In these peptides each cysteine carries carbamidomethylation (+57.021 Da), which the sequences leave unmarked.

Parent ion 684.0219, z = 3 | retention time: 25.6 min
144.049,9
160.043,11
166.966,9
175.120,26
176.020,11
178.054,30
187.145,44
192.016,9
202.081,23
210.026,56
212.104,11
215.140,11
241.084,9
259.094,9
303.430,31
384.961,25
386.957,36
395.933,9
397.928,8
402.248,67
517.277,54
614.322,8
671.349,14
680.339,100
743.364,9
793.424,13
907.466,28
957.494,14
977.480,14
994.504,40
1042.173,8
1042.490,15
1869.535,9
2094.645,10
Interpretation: TIKDLQEEVSNLYN(+0.98)NIR
Posterior probability: 98%
Next best: -
Modifications: deamidation on N14
Chemical formula: C88H144N24O32
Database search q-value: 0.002
Protein: E3 UFM1-protein ligase 1 (UFL1, O94874)
Residues: 536-552
Taxon: Homo sapiens
Observed mass: 2049.044 Da
Order not fixed by the main ion series: T1-I2, K3-E8, N15-I16
Interpreted peaks: y1 +R (175.120), y3 +NI (402.248), y4 +N(+0.98) (517.277), y5 +Y (680.339), y6 +L (793.424), y7 +N (907.466), y8 +S (994.504), b2 +TI (215.140), b8 (957.494), y8-NH3 (977.480), a2 (187.145), EE-H2O internal (241.084), EE internal (259.094)

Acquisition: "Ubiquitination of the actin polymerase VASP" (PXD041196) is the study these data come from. Derived from Homo sapiens. Experimental condition: strain: HEK293; material: immunoprecipitated Myc-VASP gel band; genotype: overexpression of Myc-tagged human VASP; treatment: MG-132; dose: 10 µM; time: 1 h; extract: Myc immunoprecipitation. The protease used was trypsin. Instrument: Q Exactive HF, HCD.